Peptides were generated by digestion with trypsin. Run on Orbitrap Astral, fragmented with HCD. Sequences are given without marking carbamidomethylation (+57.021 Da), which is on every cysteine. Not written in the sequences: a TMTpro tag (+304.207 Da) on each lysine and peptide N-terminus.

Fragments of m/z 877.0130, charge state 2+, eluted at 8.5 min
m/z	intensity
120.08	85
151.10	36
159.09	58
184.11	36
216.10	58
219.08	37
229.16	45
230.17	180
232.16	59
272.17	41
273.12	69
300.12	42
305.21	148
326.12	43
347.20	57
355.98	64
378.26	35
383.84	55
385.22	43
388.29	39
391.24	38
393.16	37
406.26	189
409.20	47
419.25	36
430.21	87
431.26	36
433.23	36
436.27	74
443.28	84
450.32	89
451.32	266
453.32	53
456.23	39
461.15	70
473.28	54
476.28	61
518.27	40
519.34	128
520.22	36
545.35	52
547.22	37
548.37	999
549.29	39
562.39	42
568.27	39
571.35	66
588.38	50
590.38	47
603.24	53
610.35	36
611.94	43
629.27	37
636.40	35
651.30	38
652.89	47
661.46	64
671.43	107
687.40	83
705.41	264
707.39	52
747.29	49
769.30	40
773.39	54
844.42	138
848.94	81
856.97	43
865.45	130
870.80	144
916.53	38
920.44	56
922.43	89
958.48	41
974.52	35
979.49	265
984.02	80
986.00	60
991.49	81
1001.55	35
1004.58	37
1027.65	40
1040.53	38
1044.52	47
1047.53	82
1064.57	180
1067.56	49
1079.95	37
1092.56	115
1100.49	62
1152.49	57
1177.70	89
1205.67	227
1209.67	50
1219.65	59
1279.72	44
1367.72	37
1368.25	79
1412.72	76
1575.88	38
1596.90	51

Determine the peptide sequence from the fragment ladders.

The precursor appears at m/z 877.0130 with charge 2+; its neutral mass is 1752.011 Da.

y series | from C-terminus | start H2O + H+ (19.018):
y1 451.32: +432.30 = K(+304.21)
y2 548.37: +97.05 = P
y3 661.46: +113.09 = L/I
End of the y ladder to MH+: 1091.56 = an unresolved gap

b ions, from the N-terminus, starting at a proton (1.007):
b1 406.26: +405.25 = T with the terminal +304.21
b2 519.34: +113.08 = L/I
b3 590.38: +71.04 = A
b4 705.41: +115.03 = D
b5 865.45: +160.04 = C(+57.02)
b6 979.49: +114.04 = N
b7 1092.56: +113.07 = L/I
MH+ - H2O - last b ion: 642.45 = an unresolved gap

The peptide matched here is TLADCNLLPK; its mass is calculated as 1752.010 Da. The mass differences alone cannot distinguish L from I.

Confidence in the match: 99%
Fragment matches: [(451.32, "y1"), (548.37, "y2"), (661.46, "y3"), (406.26, "b1"), (519.34, "b2"), (590.38, "b3"), (705.41, "b4"), (865.45, "b5"), (979.49, "b6"), (1092.56, "b7"), (1205.67, "b8"), (687.40, "b4-H2O"), (378.26, "a1"), (562.39, "a3"), (1064.57, "a7"), (305.21, "cleaved tag")]